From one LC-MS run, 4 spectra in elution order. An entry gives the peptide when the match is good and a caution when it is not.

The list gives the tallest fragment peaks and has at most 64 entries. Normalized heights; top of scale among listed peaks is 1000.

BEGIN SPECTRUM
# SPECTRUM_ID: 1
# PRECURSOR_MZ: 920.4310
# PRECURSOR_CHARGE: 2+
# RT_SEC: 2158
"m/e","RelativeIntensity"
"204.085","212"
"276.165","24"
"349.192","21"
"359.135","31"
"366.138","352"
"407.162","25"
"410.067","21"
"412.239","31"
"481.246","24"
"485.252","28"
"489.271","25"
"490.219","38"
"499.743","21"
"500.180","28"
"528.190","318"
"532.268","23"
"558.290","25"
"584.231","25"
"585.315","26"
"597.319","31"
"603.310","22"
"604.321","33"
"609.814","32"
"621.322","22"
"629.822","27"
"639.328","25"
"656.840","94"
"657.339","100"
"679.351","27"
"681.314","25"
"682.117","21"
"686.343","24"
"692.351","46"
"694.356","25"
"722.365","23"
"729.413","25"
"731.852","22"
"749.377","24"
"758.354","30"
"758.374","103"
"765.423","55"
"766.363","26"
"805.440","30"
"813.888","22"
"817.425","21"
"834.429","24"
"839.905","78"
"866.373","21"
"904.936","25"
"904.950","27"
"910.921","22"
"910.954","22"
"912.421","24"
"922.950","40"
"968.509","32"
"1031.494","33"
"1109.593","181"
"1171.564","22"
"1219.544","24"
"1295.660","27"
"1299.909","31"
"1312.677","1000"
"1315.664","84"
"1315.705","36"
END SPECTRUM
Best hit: GSLSYLN[Glycan:HexNAc2Hex2]VTR (high)
Modified residues: an N-glycan of composition HexNAc2Hex2 on N7; Monoisotopic mass: 1838.8521 Da; Mass error: -2.5 ppm; Matched intensity: 64%; Protein's organism: Homo sapiens
Interpreted peaks: 1312.68 -> Y1; 366.14 -> HexHexNAc; 528.19 -> Hex2HexNAc; 204.09 -> HexNAc; 1109.59 -> Y0; 758.37 -> Y2^2+; 657.34 -> Y1^2+ iso1; 656.84 -> Y1^2+; 765.42 -> y6; 489.27 -> y4; 276.17 -> y2; 834.43 -> b8; 603.31 -> b6-H2O; 621.32 -> b6

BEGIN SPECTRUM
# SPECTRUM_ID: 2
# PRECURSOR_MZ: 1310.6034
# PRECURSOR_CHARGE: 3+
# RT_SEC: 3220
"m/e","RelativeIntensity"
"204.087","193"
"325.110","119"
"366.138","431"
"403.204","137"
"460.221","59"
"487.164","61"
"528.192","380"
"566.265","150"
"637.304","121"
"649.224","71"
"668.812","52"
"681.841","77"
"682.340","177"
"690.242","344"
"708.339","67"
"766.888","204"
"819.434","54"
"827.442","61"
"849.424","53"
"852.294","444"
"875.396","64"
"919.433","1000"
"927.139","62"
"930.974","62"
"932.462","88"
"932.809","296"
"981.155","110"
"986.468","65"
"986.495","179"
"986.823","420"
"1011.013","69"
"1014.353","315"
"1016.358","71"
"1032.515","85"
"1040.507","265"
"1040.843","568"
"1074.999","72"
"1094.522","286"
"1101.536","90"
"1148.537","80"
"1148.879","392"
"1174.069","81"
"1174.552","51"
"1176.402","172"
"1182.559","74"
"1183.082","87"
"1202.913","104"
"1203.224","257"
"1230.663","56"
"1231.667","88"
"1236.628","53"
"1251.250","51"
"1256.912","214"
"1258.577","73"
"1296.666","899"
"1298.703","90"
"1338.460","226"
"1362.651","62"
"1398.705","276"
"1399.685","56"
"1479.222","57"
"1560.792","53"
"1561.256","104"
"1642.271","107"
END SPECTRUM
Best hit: VN[Glycan:HexNAc2Hex7]LTTNTIAVTQTLPNAAYNNR (high)
Modified residues: an N-glycan of composition HexNAc2Hex7 on N2; Monoisotopic mass: 3928.7683 Da; Mass error: +5.1 ppm; Matched intensity: 52%; Protein's organism: Homo sapiens
Interpreted peaks: 919.43 -> y8; 1296.67 -> Y1^2+; 1040.84 -> Y4^3+ iso1; 366.14 -> HexHexNAc; 986.82 -> Y3^3+ iso1; 528.19 -> Hex2HexNAc; 1094.52 -> Y5^3+; 1040.51 -> Y4^3+; 766.89 -> y14^2+; 204.09 -> HexNAc; 986.50 -> Y3^3+; 566.27 -> y4; 403.20 -> y3; 637.30 -> y5; 932.46 -> Y2^3+; 1032.52 -> y9; 681.84 -> y12^2+; 708.34 -> y6; 930.97 -> y17^2+; 1362.65 -> y12; 460.22 -> y8^2+; 1479.22 -> Y3^2+

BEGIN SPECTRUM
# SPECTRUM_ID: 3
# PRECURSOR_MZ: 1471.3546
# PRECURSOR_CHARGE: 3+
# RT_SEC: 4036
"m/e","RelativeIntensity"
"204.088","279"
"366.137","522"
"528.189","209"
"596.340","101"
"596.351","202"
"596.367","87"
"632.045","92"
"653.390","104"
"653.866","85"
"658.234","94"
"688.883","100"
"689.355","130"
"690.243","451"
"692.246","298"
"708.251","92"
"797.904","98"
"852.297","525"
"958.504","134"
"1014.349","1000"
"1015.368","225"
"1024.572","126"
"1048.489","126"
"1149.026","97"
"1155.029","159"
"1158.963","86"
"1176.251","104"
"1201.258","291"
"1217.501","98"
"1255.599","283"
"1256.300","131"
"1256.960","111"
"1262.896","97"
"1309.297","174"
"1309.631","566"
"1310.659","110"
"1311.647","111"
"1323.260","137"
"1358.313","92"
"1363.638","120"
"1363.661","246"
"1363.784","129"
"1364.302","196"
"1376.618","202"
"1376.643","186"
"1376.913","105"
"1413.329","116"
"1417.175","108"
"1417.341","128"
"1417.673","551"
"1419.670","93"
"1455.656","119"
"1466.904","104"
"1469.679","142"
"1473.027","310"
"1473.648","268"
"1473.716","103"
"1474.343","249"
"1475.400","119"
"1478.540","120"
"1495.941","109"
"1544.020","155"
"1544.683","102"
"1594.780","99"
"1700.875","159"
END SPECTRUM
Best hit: unidentified

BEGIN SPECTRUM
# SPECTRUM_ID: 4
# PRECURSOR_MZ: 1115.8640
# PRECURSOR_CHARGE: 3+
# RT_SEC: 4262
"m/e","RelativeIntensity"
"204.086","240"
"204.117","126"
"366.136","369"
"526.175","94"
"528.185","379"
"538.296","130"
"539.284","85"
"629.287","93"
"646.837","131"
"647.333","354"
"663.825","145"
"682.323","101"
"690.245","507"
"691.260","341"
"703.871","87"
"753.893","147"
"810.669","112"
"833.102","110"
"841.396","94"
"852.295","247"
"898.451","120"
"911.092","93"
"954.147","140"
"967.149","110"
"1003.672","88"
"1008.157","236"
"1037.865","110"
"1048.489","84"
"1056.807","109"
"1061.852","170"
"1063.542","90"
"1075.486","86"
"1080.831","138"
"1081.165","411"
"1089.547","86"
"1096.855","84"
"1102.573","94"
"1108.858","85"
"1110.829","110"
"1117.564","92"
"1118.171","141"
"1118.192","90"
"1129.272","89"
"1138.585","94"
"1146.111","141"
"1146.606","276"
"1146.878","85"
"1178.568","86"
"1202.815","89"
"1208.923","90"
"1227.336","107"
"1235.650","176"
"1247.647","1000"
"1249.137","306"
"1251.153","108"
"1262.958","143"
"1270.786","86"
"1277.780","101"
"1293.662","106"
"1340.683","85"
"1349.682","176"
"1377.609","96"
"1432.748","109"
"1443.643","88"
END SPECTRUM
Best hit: VSVNTAN[Glycan:HexNAc2Hex4]VTLGPQLMEVTVYR (high)
Modified residues: an N-glycan of composition HexNAc2Hex4 on N7; Monoisotopic mass: 3344.5692 Da; Mass error: +0.3 ppm; Matched intensity: 32%; Protein's organism: Homo sapiens
Interpreted peaks: 1247.65 -> Y1^2+; 528.19 -> Hex2HexNAc; 366.14 -> HexHexNAc; 1146.61 -> Y0^2+ iso1; 204.09 -> HexNAc; 1235.65 -> y10; 1061.85 -> Y5^3+; 753.89 -> y13^2+; 1146.11 -> Y0^2+; 646.84 -> y11^2+; 538.30 -> y4; 1138.59 -> y9

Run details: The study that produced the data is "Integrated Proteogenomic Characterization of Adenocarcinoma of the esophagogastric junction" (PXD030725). Sample source (organism): Homo sapiens. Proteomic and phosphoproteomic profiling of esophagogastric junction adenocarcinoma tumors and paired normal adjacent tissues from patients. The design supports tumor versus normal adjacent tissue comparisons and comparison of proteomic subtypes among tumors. The sample: material: esophagogastric junction tissue. Digestion protease: trypsin. Which instrument? autoflex.